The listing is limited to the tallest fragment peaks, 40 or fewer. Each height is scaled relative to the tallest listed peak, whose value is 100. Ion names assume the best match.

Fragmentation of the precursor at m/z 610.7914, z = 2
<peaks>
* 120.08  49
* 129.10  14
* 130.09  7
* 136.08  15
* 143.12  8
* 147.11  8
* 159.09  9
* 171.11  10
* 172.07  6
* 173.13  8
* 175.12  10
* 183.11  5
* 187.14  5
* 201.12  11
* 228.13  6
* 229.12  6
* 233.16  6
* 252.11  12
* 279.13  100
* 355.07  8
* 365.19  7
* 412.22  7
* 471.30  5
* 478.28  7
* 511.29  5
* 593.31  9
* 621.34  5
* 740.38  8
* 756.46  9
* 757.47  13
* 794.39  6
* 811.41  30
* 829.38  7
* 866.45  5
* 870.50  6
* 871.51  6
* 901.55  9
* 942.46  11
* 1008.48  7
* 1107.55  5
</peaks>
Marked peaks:
279.13 y2 +PY
252.11 b2 +HN
365.19 b3 +L
478.28 b4 +I
593.31 b5 +D
740.38 b6 +F
811.41 b7 +A
942.46 b8 +M
794.39 b7-NH3
201.12 internal ID-CO
228.13 internal NL
229.12 internal ID
120.08 imm F
136.08 imm Y
First choice: HNLIDFAMPY [99%]
Mods: none
Formula: C57H81N13O15S
Calculated mass: 1219.5696 Da
Intensity explained: 59%
Bond coverage: 7 of 9
Precursor neutral mass: 1219.568 Da
Residues whose order the peaks leave open: H1-N2, P9-Y10

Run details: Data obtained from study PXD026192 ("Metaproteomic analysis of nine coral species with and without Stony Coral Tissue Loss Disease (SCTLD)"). The proteins had been digested by trypsin. Spectra from Orbitrap Fusion Lumos.